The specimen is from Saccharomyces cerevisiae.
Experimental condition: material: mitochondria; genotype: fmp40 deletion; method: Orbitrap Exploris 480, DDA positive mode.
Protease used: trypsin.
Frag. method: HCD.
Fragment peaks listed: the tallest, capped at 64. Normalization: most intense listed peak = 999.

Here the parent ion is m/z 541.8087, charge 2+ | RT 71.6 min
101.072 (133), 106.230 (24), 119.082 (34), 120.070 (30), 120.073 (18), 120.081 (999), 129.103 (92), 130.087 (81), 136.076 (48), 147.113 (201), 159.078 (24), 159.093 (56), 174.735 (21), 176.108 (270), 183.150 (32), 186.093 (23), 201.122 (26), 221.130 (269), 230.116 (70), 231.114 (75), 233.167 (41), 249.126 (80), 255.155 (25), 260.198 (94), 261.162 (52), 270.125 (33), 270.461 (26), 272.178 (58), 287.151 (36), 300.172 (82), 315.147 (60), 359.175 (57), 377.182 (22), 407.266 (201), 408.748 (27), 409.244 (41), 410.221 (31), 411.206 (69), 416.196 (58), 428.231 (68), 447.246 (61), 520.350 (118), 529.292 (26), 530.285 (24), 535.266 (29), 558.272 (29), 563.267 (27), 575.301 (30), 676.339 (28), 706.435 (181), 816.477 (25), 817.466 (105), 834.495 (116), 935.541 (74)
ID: FTQWIFLK
Posterior probability: 0.99
Calculated mass: 1081.5961 Da
Precursor mass error: +6.3 ppm
Bond coverage: 7 of 7
Source protein: Leucine--tRNA ligase, mitochondrial (NAM2, P11325)
Protein positions: 149-156
Interpreted peaks: 101.072: imm. Q, 120.081: imm. F, 129.103: y1-H2O, 130.087: y1-NH3, 147.113: y1, 159.093: imm. W, 221.130: a2, 230.116: int TQ, 231.114: b2-H2O, 233.167: int IF-CO, 249.126: b2, 260.198: y2, 261.162: int IF, 272.178: int WI-CO, 287.151: int QW-CO, 300.172: int WI, 315.147: int QW, 359.175: b3-H2O, 377.182: b3, 407.266: y3, 416.196: int TQW, 428.231: int QWI, 520.350: y4, 535.266: a4, 563.267: b4, 575.301: int QWIF, 676.339: b5, 706.435: y5, 817.466: y6-NH3, 834.495: y6, 935.541: y7